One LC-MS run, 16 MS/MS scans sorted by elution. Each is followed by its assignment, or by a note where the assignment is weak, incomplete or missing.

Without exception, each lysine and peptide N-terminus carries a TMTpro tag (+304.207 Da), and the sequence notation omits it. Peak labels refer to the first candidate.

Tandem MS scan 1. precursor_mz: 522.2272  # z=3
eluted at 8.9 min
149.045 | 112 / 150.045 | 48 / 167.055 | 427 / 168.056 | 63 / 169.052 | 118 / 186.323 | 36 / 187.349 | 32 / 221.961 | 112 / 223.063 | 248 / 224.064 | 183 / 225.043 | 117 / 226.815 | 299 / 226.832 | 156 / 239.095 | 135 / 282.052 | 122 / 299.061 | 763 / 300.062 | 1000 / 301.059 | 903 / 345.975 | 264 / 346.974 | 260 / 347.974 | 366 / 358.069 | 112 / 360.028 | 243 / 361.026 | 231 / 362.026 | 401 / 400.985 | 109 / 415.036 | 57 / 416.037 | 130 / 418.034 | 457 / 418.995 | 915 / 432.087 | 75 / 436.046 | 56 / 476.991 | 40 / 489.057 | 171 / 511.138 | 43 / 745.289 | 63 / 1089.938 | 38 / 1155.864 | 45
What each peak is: no ion series assigned
First choice: unassigned
Observed mass: 1563.660 Da

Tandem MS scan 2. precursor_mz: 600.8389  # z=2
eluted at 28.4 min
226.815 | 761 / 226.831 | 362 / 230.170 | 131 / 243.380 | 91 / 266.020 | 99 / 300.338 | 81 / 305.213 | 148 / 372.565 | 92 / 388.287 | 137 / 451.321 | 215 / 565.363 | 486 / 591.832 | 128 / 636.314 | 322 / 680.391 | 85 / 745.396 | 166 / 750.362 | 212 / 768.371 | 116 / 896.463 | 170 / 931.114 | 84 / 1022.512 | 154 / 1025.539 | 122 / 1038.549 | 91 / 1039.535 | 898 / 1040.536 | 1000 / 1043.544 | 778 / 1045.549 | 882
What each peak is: no ion series assigned
First choice: no peptide assigned
Observed mass: 1199.663 Da

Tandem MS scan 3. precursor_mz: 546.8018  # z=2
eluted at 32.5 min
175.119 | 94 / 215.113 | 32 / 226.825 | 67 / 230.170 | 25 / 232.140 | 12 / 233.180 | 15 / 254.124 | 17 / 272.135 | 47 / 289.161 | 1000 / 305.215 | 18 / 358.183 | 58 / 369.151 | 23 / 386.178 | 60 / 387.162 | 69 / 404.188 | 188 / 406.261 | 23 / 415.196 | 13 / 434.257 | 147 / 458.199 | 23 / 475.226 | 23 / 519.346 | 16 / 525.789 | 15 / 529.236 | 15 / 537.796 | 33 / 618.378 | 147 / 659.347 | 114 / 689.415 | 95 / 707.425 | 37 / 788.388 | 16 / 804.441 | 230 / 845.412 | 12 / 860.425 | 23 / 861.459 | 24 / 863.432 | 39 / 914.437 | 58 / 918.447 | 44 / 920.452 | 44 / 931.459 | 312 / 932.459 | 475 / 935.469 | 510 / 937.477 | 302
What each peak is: no ion series assigned
First choice: none found
Observed mass: 1091.589 Da

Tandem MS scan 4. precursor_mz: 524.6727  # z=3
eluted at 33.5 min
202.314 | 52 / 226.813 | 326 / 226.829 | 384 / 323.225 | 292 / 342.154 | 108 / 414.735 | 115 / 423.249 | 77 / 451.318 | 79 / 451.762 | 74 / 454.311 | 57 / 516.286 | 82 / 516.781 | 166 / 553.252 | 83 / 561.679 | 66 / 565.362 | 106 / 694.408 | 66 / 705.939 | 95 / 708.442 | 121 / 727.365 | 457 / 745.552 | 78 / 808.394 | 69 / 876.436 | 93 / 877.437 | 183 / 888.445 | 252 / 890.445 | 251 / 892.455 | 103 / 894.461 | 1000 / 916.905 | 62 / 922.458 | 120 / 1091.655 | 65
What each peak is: no ion series assigned
First choice: none found
Observed mass: 1570.996 Da

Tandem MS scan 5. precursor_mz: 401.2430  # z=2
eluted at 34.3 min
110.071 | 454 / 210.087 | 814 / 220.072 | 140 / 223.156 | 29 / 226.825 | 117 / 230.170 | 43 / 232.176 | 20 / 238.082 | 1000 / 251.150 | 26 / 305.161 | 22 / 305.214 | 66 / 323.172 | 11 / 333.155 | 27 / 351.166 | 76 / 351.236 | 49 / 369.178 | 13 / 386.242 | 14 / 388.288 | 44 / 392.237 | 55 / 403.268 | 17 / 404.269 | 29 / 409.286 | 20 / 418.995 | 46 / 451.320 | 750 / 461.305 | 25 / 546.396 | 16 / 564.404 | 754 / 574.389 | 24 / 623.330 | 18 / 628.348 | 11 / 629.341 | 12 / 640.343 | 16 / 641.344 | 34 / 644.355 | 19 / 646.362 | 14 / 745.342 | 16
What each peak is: no ion series assigned
First choice: unknown
Observed mass: 800.471 Da

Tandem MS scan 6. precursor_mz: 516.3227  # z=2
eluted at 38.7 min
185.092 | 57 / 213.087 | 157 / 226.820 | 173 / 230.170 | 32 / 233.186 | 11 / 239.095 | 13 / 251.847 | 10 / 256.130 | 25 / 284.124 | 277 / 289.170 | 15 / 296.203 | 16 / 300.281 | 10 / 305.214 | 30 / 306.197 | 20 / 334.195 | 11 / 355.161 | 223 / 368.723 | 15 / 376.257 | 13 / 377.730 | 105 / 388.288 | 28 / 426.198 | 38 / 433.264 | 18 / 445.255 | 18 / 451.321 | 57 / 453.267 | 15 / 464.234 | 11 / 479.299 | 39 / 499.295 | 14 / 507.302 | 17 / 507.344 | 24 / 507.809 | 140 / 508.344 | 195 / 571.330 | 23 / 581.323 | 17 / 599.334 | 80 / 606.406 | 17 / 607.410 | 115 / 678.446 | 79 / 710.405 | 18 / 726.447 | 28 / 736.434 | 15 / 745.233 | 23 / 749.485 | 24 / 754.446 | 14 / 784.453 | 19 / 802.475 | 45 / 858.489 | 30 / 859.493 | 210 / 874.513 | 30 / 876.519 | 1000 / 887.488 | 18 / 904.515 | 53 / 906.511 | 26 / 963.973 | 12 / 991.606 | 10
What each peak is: no ion series assigned
First choice: not identified
Observed mass: 1030.631 Da

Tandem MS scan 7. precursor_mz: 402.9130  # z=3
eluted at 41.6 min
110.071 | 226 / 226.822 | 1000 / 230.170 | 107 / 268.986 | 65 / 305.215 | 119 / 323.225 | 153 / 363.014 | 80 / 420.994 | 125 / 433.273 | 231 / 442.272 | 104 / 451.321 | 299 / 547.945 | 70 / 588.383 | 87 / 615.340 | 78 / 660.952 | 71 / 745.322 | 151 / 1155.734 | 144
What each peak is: no ion series assigned
First choice: no peptide assigned
Observed mass: 1205.717 Da

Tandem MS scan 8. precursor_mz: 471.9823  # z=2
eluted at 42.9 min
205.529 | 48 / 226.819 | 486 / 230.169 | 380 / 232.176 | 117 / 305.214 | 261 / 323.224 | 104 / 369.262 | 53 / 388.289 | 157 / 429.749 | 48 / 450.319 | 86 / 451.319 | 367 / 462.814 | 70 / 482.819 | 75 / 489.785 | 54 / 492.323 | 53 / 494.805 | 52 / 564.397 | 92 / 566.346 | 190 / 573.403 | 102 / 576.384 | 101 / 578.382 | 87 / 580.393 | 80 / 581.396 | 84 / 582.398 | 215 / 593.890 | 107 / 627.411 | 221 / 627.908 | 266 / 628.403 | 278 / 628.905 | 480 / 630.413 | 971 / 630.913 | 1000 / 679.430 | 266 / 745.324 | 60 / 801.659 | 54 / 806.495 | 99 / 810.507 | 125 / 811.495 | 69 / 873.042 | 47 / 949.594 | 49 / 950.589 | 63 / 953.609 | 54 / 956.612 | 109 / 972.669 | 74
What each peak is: no ion series assigned
First choice: unidentified
Observed mass: 941.950 Da

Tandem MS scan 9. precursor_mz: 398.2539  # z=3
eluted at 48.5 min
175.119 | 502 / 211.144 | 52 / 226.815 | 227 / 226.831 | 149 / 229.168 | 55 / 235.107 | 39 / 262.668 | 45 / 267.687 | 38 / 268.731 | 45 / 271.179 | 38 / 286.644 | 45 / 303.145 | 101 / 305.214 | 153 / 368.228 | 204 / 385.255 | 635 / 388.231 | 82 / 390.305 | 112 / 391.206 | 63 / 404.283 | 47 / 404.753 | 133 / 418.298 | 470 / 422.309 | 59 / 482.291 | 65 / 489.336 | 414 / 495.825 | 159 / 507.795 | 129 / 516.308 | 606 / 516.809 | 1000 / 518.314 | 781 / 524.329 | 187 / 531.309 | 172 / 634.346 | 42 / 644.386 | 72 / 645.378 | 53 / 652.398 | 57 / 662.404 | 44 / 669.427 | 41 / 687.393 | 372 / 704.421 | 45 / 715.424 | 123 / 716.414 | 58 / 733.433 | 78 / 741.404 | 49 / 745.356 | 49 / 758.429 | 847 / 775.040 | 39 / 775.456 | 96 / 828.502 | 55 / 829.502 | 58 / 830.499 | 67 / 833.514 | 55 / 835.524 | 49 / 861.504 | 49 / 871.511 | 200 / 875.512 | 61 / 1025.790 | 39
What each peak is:
ion	m/z
y1	175.119
y3	385.255
y4^2+	271.179
y5	704.421
y6	775.456
y6^2+	388.231
b1	418.298
b2	489.336
b3	652.398
b4^2+	404.753
y3-NH3	368.228
y4-NH3	524.329
y4-NH3^2+	262.668
y5-NH3	687.393
y6-NH3	758.429
a1	390.305
internal-PL	211.144
internal-AY	235.107
internal-AYR	391.206
whole tag	305.214
First choice: LAYRPLR (85%)
Modifications: only the fixed ones
Chemical formula: C49[13C]7H94N14[15N]2O12
Intensity explained: 48%
Observed mass: 1191.740 Da

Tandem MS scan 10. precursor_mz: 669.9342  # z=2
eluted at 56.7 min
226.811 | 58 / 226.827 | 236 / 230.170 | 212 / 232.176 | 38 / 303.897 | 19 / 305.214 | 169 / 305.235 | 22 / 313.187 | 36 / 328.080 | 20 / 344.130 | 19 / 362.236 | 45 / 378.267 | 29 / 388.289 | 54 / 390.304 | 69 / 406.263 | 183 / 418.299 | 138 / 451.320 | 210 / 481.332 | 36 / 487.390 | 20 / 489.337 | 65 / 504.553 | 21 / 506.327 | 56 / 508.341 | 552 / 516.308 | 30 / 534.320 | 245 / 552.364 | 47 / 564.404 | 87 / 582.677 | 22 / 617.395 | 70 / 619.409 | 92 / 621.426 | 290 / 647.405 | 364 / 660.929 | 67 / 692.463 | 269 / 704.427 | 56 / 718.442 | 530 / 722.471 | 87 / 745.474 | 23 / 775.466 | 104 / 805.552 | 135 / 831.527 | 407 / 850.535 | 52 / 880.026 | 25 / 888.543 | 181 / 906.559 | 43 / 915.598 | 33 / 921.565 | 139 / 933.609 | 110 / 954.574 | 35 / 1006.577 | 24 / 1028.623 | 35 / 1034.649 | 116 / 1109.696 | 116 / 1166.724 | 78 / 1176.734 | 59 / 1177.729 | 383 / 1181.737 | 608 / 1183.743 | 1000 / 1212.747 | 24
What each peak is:
ion	m/z
y1	451.320
y2	508.341
y3	621.426
y4	692.463
y5	805.552
y6	933.609
b1	406.263
b2	534.320
b3	647.405
b4	718.442
b5	831.527
b6	888.543
b2-H2O	516.308
a1	378.267
a2	506.327
a3	619.409
parent-H2O^2+	660.929
internal-QLA	313.187
whole tag	305.214
First choice: TQLAIGK (90%)
Modifications: only the fixed ones
Chemical formula: C48[13C]14H109N11[15N]4O16
Intensity explained: 48%
Observed mass: 1337.854 Da

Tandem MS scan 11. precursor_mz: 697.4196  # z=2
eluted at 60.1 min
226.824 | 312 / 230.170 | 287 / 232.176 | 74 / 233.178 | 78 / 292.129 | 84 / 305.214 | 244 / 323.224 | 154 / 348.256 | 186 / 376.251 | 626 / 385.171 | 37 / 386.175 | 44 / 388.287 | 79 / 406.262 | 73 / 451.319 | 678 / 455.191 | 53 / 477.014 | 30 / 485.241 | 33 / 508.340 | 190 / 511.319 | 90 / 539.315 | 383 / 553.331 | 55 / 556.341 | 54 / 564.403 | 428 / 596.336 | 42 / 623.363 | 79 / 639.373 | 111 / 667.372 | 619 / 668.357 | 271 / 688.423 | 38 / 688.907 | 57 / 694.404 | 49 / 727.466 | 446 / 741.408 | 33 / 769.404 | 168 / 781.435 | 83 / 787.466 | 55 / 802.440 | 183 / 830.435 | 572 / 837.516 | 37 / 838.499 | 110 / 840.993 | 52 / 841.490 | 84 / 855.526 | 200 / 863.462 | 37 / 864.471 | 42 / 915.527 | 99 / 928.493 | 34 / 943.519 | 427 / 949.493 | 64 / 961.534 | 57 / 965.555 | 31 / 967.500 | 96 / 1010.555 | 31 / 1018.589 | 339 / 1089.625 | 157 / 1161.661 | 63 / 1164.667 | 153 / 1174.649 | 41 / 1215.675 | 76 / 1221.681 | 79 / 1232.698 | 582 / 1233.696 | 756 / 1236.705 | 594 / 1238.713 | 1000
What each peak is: no ion series assigned
First choice: unidentified
Observed mass: 1392.825 Da

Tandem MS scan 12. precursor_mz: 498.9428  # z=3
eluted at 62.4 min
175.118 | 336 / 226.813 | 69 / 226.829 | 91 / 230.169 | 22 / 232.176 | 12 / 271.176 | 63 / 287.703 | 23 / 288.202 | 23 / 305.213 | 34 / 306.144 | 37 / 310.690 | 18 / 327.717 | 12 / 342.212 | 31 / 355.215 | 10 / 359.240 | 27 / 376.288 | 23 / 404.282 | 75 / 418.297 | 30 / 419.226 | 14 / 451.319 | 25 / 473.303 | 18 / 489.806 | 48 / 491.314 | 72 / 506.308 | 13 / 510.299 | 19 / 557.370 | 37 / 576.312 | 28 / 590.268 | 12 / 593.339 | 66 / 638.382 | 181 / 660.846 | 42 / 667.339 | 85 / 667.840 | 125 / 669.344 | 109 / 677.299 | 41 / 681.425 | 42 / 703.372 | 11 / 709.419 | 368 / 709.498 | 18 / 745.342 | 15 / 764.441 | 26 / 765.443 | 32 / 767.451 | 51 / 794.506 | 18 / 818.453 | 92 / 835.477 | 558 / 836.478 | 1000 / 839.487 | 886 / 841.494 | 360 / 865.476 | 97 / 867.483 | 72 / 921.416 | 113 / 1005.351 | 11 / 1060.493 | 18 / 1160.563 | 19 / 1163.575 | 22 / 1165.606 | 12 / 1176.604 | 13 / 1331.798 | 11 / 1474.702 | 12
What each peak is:
ion	m/z
y1	175.118
y4	590.268
y5	677.299
y7	921.416
b1	418.297
b2^2+	287.703
b6^2+	510.299
b8^2+	660.846
y8-NH3	1060.493
b2-NH3	557.370
b3-NH3^2+	327.717
whole tag	305.213
First choice: LRPFSNWDR (85%)
Modifications: only the fixed ones
Chemical formula: C62[13C]7H104N18[15N]2O17
Intensity explained: 12%
Observed mass: 1493.807 Da

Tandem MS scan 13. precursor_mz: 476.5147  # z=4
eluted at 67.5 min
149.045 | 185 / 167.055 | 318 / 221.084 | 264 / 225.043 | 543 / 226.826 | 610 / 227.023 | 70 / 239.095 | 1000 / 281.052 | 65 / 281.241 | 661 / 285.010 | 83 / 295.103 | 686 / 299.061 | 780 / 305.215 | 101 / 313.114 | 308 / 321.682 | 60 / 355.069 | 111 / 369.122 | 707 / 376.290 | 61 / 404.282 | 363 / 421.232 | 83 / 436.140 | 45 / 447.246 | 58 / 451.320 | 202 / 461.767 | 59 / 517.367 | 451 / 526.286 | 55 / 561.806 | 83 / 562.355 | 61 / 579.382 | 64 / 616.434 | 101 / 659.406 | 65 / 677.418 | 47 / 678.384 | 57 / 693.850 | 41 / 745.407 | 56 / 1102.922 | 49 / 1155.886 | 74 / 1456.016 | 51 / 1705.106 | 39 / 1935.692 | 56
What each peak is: no ion series assigned
First choice: unknown
Observed mass: 1902.030 Da

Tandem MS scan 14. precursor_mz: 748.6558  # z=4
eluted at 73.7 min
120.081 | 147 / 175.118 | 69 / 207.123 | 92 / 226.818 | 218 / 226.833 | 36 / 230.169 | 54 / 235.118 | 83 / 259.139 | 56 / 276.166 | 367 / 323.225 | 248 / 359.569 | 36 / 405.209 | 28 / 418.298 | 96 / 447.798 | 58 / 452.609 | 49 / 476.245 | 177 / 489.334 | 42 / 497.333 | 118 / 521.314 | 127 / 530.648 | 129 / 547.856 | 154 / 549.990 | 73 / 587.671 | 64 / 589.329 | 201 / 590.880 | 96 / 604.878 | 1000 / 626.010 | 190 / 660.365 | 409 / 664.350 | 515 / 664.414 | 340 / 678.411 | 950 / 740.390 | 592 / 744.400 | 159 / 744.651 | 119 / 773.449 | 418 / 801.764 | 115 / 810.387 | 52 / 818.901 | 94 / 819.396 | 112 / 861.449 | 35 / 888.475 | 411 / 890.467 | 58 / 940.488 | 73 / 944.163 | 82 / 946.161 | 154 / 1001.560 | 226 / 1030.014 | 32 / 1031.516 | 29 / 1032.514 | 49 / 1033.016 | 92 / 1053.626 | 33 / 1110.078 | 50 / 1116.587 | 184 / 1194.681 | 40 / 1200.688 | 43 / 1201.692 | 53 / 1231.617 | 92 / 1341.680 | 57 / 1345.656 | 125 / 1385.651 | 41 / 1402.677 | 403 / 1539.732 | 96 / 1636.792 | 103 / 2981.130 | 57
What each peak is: no ion series assigned
First choice: not identified
Observed mass: 2990.594 Da

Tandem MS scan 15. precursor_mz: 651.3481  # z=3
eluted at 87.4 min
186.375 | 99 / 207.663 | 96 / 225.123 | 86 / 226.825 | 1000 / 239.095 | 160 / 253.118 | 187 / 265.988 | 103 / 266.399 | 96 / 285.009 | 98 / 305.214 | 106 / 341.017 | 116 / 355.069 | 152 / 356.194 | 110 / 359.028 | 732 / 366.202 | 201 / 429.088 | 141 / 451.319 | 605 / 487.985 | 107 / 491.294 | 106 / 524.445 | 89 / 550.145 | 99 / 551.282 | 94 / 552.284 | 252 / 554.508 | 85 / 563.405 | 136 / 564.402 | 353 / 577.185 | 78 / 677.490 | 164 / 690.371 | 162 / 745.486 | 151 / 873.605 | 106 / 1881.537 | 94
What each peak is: no ion series assigned
First choice: unidentified
Observed mass: 1951.022 Da

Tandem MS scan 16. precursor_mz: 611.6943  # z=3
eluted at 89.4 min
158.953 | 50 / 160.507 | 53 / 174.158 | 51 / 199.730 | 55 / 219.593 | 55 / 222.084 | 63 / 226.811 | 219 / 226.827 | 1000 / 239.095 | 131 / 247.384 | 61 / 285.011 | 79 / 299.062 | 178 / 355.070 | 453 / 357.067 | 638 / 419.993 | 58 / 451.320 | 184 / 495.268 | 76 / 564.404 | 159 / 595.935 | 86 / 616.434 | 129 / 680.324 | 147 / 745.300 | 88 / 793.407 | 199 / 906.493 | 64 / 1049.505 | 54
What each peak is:
ion	m/z
y1	451.320
y2	564.404
b3	680.324
b4	793.407
b5	906.493
First choice: DMEIITYVLK (95%)
Modifications: only the fixed ones
Chemical formula: C72[13C]14H143N13[15N]4O23S
Intensity explained: 17%
Observed mass: 1832.061 Da

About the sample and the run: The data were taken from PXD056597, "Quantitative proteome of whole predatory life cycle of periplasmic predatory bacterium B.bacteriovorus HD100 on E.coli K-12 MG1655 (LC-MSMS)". In terms of species, the sample is from Bdellovibrio bacteriovorus HD100. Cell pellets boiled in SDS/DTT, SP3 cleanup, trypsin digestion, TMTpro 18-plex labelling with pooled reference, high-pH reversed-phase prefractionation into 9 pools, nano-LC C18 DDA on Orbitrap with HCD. Sample details: strain: HD100 and K-12 MG1655; material: cell pellet; genotype: wild type; medium: Ca/HEPES buffer. Proteins were subjected to digestion with trypsin. The peptides were measured on Orbitrap Fusion Lumos.